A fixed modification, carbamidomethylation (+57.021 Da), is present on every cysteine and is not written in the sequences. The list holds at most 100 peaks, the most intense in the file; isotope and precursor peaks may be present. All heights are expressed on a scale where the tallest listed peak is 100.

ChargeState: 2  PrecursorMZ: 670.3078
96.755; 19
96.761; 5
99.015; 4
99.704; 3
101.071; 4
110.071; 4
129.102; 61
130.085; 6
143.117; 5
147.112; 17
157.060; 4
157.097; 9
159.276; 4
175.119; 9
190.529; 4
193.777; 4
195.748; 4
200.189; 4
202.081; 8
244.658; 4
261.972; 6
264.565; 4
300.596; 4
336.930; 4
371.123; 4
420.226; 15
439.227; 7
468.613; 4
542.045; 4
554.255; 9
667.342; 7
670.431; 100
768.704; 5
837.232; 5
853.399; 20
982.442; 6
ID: GVSNEGEIDYTR [0.99]
Molecular formula: C55H86N16O23 | Calculated monoisotopic mass: 1338.6052 Da | Explained intensity: 35% | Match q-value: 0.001 | Source protein: Armadillo repeat-containing protein 4 (TRIADDRAFT_63243, B3RRF6) | Residues: 289-300 | Order not shown by the fragments: G1-V2, S3-N4, G6-E7, Y10-T11
Annotated peaks: 129.102 a(2), 157.097 b(2), 175.119 y(1), 202.081 internal SN, 439.227 y(3), 554.255 y(4), 667.342 y(5), 853.399 y(7), 982.442 y(8)

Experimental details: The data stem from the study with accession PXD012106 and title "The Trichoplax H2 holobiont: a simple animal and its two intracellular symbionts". The sample material stems from Trichoplax sp. H2. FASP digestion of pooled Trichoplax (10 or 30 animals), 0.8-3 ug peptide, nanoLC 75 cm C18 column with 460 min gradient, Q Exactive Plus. Recorded for this sample: material: whole animals. The digestion used trypsin. Note that fragmentation was by HCD.